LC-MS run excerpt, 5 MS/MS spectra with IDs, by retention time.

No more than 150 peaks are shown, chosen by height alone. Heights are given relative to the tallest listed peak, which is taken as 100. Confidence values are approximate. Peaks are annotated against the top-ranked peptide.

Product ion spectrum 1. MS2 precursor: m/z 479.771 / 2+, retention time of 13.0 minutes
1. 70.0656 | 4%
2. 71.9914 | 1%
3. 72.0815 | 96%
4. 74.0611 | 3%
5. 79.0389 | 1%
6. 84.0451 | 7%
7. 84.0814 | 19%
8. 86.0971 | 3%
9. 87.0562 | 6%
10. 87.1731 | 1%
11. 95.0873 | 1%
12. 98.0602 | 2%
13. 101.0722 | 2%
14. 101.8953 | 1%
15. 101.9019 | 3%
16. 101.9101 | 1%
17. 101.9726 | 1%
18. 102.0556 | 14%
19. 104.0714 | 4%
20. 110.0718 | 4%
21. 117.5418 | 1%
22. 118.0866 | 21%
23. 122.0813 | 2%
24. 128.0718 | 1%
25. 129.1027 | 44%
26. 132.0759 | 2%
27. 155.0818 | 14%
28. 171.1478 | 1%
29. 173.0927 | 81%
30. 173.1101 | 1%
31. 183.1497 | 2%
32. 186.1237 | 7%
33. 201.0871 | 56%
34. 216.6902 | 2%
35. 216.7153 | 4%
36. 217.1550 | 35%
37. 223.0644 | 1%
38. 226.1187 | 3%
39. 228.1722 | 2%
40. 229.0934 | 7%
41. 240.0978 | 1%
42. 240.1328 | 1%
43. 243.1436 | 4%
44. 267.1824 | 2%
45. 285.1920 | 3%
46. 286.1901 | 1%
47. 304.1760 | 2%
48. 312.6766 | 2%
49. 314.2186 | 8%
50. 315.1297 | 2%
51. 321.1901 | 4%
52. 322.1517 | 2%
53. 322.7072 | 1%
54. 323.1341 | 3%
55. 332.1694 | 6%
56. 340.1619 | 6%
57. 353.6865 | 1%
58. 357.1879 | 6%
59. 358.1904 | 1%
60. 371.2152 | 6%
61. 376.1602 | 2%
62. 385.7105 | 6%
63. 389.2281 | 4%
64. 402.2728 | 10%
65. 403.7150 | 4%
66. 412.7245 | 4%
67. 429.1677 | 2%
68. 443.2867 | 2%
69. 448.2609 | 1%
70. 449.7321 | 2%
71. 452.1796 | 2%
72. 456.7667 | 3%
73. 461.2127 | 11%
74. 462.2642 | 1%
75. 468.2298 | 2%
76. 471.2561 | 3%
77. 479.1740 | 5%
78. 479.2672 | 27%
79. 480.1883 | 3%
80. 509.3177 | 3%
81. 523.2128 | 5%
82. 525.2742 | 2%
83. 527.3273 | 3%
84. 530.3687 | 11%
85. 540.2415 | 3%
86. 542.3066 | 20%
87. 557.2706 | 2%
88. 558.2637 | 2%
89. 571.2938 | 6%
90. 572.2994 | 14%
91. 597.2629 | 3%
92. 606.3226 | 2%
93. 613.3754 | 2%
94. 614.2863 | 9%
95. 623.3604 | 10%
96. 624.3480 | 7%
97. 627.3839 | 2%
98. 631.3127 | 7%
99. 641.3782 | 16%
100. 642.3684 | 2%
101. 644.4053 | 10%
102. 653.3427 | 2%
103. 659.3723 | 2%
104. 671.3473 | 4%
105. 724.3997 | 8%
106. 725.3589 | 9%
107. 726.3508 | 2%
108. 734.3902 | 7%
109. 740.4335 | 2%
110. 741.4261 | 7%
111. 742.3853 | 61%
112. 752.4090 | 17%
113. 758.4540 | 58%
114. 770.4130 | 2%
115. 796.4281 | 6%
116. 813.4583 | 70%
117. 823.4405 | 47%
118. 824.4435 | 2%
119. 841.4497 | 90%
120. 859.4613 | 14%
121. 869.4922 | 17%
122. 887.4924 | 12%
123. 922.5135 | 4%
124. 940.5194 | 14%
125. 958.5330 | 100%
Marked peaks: 118.0866 -> y1+ +V; 217.1550 -> y2+ +V; 402.2728 -> y4+ +GK; 530.3687 -> y5+ +K; 644.4053 -> y6+ +N; 322.7072 -> y6++; 758.4540 -> y7+ +N; 887.4924 -> y8+ +E; 201.0871 -> b2+ +AE; 315.1297 -> b3+ +N; 429.1677 -> b4+ +N; 557.2706 -> b5+ +K; 614.2863 -> b6+ +G; 742.3853 -> b7+ +K; 841.4497 -> b8+ +V; 627.3839 -> y6-NH3+; 741.4261 -> y7-NH3+; 371.2152 -> y7-NH3++; 869.4922 -> y8-H2O+; 540.2415 -> b5-NH3+; 597.2629 -> b6-NH3+; 725.3589 -> b7-NH3+; 823.4405 -> b8-H2O+; 412.7245 -> b8-NH3++; 173.0927 -> a2+; 813.4583 -> a8+; 471.2561 -> p-NH3++; 958.5330 -> p+; 186.1237 -> int KG; 228.1722 -> int KV; 229.0934 -> int NN; 243.1436 -> int NK; 285.1920 -> int GKV; 314.2186 -> int KGK; 357.1879 -> int NNK; 72.0815 -> imm. V; 84.0451 -> imm. E-H2O; 84.0814 -> imm. K-NH3; 87.0562 -> imm. N; 102.0556 -> imm. E; 358.1904 -> int NNK isotope; 824.4435 -> b8-H2O+ isotope
Best match: AENNKGKVV (almost certain)

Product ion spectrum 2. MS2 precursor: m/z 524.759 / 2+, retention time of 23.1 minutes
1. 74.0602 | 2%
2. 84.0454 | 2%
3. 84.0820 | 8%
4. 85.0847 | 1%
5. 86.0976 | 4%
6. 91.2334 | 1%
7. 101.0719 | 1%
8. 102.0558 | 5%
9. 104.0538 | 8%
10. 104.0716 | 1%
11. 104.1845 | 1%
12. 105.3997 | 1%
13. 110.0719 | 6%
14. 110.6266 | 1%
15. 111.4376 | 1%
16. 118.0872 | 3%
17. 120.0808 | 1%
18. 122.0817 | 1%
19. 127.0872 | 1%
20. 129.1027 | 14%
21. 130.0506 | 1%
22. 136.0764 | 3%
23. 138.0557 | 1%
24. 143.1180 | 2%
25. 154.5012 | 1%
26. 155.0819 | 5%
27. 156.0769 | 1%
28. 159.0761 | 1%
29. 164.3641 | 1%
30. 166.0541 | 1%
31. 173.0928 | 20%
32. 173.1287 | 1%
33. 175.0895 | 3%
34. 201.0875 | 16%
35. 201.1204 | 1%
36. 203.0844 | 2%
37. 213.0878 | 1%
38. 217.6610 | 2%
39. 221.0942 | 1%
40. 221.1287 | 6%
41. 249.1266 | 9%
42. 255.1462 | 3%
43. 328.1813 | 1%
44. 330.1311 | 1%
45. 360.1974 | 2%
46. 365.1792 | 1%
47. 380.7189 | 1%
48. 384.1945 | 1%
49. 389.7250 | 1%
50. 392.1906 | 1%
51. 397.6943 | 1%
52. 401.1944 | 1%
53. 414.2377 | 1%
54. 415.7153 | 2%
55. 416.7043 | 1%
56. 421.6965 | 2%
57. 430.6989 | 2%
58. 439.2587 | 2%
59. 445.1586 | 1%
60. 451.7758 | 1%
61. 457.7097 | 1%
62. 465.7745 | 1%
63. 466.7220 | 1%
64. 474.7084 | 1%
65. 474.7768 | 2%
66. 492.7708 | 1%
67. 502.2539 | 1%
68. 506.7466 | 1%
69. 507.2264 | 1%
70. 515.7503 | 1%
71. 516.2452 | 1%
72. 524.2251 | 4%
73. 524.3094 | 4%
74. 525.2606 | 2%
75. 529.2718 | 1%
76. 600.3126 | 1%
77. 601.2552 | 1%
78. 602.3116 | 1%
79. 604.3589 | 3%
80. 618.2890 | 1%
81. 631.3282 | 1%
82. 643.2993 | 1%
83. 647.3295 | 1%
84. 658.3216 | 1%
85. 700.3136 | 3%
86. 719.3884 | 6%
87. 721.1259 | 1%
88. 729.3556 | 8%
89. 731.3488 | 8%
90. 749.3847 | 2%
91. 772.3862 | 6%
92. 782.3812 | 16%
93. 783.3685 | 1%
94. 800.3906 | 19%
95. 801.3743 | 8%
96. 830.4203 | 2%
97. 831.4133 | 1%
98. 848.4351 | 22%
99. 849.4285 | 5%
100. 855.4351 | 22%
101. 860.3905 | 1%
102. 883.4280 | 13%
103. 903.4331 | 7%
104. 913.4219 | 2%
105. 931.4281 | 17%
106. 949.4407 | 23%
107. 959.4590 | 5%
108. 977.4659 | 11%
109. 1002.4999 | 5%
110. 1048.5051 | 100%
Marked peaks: 118.0872 -> y1+ +V; 249.1266 -> y2+ +M; 604.3589 -> y5+ +RKA; 719.3884 -> y6+ +D; 360.1974 -> y6++; 848.4351 -> y7+ +E; 977.4659 -> y8+ +E; 201.0875 -> b2+ +AE; 330.1311 -> b3+ +E; 445.1586 -> b4+ +D; 601.2552 -> b5+ +R; 729.3556 -> b6+ +K; 365.1792 -> b6++; 800.3906 -> b7+ +A; 931.4281 -> b8+ +M; 830.4203 -> y7-H2O+; 831.4133 -> y7-NH3+; 415.7153 -> y7-H2O++; 959.4590 -> y8-H2O+; 782.3812 -> b7-H2O+; 783.3685 -> b7-NH3+; 392.1906 -> b7-NH3++; 913.4219 -> b8-H2O+; 457.7097 -> b8-NH3++; 173.0928 -> a2+; 903.4331 -> a8+; 515.7503 -> p-H2O++; 516.2452 -> p-NH3++; 1048.5051 -> p+; 529.2718 -> int EDRK; 84.0454 -> imm. E-H2O; 84.0820 -> imm. K-NH3; 102.0558 -> imm. E; 104.0538 -> imm. M; 85.0847 -> imm. K-NH3 isotope
Best match: AEEDRKAMV (almost certain)

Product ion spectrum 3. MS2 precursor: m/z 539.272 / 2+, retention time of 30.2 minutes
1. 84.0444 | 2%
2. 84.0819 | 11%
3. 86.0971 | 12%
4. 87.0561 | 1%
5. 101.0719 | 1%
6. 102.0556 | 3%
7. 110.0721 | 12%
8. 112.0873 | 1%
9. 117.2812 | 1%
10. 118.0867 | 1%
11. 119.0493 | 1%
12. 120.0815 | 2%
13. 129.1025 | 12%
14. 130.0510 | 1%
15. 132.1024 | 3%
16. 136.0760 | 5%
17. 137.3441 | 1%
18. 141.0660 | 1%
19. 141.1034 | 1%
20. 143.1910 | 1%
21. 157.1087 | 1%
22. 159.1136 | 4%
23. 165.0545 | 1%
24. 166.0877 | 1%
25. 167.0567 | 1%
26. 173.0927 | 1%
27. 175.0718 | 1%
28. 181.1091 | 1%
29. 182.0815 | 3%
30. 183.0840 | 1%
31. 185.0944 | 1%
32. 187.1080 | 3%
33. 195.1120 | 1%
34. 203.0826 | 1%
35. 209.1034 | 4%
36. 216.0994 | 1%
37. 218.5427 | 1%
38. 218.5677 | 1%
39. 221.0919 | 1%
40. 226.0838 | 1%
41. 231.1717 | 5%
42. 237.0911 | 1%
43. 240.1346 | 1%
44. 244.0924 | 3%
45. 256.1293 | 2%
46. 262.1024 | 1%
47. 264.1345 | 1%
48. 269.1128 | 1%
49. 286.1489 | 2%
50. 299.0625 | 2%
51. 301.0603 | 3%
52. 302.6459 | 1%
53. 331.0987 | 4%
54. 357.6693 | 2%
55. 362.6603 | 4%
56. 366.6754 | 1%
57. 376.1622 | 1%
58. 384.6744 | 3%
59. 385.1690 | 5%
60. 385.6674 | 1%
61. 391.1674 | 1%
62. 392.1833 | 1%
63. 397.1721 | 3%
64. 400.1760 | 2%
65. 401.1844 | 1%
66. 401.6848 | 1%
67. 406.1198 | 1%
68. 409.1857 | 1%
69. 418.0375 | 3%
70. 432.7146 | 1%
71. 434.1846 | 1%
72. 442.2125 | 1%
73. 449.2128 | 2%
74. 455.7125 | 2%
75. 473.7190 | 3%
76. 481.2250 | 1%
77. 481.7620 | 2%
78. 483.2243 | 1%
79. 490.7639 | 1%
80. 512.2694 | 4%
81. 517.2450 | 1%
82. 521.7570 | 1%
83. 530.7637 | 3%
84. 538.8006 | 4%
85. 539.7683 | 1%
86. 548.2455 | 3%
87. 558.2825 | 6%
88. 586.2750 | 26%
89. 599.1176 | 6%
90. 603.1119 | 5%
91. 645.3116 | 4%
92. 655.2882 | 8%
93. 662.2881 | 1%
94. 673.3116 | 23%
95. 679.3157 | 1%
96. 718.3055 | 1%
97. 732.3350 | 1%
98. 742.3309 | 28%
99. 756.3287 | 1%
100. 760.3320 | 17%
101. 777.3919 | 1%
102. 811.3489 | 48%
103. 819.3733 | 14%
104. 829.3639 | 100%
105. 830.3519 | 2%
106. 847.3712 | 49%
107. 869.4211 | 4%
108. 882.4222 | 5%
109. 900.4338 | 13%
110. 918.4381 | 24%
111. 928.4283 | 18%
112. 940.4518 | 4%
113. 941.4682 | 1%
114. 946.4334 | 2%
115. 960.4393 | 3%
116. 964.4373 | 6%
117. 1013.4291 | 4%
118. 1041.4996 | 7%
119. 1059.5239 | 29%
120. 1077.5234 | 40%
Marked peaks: 132.1024 -> y1+ +L; 231.1717 -> y2+ +V; 286.1489 -> b2+ +RE; 449.2128 -> b3+ +Y; 586.2750 -> b4+ +H; 673.3116 -> b5+ +S; 760.3320 -> b6+ +S; 847.3712 -> b7+ +S; 946.4334 -> b8+ +V; 473.7190 -> b8++; 655.2882 -> b5-H2O+; 742.3309 -> b6-H2O+; 829.3639 -> b7-H2O+; 830.3519 -> b7-NH3+; 928.4283 -> b8-H2O+; 645.3116 -> a5+; 819.3733 -> a7+; 918.4381 -> a8+; 530.7637 -> p-NH3++; 159.1136 -> int SV-CO; 175.0718 -> int SS; 187.1080 -> int SV; 244.0924 -> int SSS-H2O; 262.1024 -> int SSS; 84.0444 -> imm. E-H2O; 86.0971 -> imm. L/I; 102.0556 -> imm. E; 110.0721 -> imm. H; 112.0873 -> imm. R-NH3; 136.0760 -> imm. Y
Best match: REYHSSSVL (almost certain)

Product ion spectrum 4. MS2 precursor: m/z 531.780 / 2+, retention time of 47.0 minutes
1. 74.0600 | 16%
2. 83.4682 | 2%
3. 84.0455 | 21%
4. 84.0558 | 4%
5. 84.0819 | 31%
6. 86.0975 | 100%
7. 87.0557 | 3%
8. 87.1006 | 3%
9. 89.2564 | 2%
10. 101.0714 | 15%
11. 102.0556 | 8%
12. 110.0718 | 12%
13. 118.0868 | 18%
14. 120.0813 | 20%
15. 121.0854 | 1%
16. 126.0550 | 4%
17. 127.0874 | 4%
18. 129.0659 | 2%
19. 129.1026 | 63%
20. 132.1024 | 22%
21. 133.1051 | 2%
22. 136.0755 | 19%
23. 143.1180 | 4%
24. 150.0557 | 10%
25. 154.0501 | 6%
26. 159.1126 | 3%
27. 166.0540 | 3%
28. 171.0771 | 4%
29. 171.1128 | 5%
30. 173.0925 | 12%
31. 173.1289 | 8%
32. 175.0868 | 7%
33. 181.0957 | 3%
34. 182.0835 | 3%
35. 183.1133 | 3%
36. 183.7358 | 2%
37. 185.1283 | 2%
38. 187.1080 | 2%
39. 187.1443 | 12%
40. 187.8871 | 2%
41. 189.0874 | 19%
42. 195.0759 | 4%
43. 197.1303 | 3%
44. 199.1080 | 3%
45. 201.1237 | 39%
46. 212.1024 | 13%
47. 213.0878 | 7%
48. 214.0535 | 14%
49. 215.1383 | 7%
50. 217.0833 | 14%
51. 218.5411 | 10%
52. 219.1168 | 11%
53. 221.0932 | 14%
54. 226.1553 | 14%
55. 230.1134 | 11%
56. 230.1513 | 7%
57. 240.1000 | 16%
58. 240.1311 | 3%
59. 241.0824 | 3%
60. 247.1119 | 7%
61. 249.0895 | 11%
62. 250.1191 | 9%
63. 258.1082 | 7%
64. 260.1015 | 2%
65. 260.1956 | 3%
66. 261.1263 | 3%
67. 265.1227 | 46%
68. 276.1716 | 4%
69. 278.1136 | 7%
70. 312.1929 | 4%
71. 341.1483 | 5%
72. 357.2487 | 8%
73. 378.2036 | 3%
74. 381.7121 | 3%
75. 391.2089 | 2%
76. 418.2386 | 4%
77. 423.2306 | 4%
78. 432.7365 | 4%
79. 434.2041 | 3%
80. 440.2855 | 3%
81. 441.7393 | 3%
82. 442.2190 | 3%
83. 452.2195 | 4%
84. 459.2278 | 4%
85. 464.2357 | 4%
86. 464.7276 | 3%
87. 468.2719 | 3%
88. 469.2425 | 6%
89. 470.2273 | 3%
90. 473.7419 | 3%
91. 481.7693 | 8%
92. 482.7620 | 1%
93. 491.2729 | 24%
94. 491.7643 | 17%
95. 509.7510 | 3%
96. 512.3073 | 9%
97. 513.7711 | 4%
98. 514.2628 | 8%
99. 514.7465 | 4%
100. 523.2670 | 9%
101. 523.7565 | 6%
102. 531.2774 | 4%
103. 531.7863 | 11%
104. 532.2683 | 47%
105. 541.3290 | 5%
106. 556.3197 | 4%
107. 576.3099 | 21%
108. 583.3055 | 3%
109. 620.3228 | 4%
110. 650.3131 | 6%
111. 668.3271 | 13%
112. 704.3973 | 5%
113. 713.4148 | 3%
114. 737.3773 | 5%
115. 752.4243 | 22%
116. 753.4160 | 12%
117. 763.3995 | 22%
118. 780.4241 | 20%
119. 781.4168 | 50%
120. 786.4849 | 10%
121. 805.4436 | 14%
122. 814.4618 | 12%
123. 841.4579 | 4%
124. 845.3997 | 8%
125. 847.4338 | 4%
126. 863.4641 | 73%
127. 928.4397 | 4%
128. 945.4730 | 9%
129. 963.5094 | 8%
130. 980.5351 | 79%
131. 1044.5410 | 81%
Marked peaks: 118.0868 -> y1+ +V; 265.1227 -> y2+ +M[+15.9949]; 378.2036 -> y3+ +I; 576.3099 -> y5+ +PT; 704.3973 -> y6+ +K; 805.4436 -> y7+ +T; 258.1082 -> b2+ +QE; 945.4730 -> b8+; 201.1237 -> y2-CH4SO+; 247.1119 -> y2-H2O+; 512.3073 -> y5-CH4SO+; 459.2278 -> y8-NH3++; 240.1000 -> b2-H2O+; 241.0824 -> b2-NH3+; 341.1483 -> b3-H2O+; 469.2425 -> b4-H2O+; 470.2273 -> b4-NH3+; 668.3271 -> b6-NH3+; 780.4241 -> b7-H2O+; 781.4168 -> b7-NH3+; 391.2089 -> b7-NH3++; 928.4397 -> b8-NH3+; 464.2357 -> b8-H2O++; 464.7276 -> b8-NH3++; 101.0714 -> a1+; 230.1134 -> a2+; 523.2670 -> p-NH3++; 312.1929 -> int PTI; 440.2855 -> int KPTI; 74.0600 -> imm. T; 84.0455 -> imm. E-H2O; 84.0819 -> imm. K-NH3; 86.0975 -> imm. L/I; 102.0556 -> imm. E; 87.1006 -> imm. L/I isotope
Best match: QETKPTIM[+15.9949]V (almost certain)

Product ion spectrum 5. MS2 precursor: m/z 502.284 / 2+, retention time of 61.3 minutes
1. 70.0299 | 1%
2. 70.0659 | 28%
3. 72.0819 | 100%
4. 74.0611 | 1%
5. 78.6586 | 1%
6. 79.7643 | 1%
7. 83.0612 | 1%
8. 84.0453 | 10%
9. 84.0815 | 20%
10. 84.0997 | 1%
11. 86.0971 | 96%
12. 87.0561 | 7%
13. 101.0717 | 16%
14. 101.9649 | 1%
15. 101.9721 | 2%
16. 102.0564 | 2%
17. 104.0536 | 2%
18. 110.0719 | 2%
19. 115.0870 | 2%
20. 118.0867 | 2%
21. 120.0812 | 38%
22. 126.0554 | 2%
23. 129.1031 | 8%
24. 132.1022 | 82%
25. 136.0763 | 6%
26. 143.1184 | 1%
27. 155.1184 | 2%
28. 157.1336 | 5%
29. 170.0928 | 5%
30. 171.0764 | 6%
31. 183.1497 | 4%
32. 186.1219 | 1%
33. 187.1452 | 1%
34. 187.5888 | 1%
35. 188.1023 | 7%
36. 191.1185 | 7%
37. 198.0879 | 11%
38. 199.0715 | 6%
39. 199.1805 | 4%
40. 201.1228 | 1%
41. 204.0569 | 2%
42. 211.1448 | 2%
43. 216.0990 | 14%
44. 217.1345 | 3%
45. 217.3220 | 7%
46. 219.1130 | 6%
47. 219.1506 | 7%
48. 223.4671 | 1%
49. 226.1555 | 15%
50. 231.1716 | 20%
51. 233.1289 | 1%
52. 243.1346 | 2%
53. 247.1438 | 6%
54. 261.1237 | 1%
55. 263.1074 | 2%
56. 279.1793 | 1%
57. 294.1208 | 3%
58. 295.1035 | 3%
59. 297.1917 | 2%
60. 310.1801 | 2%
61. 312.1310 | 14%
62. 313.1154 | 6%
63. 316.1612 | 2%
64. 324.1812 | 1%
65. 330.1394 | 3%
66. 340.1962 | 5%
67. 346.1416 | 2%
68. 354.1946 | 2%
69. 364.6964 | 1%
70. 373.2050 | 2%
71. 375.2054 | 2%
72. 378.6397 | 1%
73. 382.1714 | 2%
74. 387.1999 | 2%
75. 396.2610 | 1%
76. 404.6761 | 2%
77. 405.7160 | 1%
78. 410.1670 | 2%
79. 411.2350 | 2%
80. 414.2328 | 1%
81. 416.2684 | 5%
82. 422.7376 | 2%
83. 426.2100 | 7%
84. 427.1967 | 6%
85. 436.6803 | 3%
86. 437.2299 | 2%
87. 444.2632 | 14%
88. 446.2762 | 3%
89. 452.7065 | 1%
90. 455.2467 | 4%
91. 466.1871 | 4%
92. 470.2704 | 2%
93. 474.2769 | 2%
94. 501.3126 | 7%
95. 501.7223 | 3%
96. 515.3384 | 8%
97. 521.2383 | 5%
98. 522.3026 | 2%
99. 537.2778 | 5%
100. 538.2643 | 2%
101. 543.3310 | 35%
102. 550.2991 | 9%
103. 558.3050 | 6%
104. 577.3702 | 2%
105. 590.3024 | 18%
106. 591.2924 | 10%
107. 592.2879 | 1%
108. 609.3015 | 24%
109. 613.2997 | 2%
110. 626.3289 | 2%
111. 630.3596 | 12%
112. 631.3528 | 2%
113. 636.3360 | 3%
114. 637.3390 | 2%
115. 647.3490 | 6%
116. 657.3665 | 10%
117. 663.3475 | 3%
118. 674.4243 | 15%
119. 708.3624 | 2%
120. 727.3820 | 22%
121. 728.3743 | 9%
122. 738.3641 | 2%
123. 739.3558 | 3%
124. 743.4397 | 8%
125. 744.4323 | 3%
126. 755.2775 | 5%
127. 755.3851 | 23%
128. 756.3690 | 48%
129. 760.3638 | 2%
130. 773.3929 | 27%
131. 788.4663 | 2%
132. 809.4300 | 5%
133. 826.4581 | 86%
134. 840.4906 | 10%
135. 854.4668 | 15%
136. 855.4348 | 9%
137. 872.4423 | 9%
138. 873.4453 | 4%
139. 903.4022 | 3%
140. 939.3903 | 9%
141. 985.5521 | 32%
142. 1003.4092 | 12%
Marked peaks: 132.1022 -> y1+ +L; 231.1716 -> y2+ +V; 577.3702 -> y5+ +KAF; 674.4243 -> y6+ +P; 788.4663 -> y7+ +N; 216.0990 -> b2+ +QS; 330.1394 -> b3+ +N; 427.1967 -> b4+ +P; 626.3289 -> b6+ +KA; 773.3929 -> b7+ +F; 387.1999 -> b7++; 198.0879 -> b2-H2O+; 199.0715 -> b2-NH3+; 312.1310 -> b3-H2O+; 313.1154 -> b3-NH3+; 410.1670 -> b4-NH3+; 537.2778 -> b5-H2O+; 538.2643 -> b5-NH3+; 609.3015 -> b6-NH3+; 755.3851 -> b7-H2O+; 756.3690 -> b7-NH3+; 854.4668 -> b8-H2O+; 855.4348 -> b8-NH3+; 101.0717 -> a1+; 188.1023 -> a2+; 191.1185 -> int AF-CO; 219.1130 -> int AF; 219.1506 -> int FV-CO; 226.1555 -> int PK; 247.1438 -> int FV; 297.1917 -> int PKA; 340.1962 -> int NPK; 411.2350 -> int NPKA; 444.2632 -> int PKAF; 446.2762 -> int KAFV; 543.3310 -> int PKAFV; 70.0659 -> imm. P; 72.0819 -> imm. V; 84.0453 -> imm. Q-NH3; 84.0815 -> imm. K-NH3; 86.0971 -> imm. L/I; 87.0561 -> imm. N; 120.0812 -> imm. F
Best match: QSNPKAFVL (almost certain)

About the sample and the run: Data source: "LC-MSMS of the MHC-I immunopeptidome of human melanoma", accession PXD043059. The biological material was derived from Homo sapiens. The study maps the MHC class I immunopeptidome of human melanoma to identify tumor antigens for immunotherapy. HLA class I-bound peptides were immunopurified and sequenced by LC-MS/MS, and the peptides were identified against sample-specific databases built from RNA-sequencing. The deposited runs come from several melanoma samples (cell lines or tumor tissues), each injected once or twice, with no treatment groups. These are peptides measured without any protease digest. Mass spectrometer: orbitrap.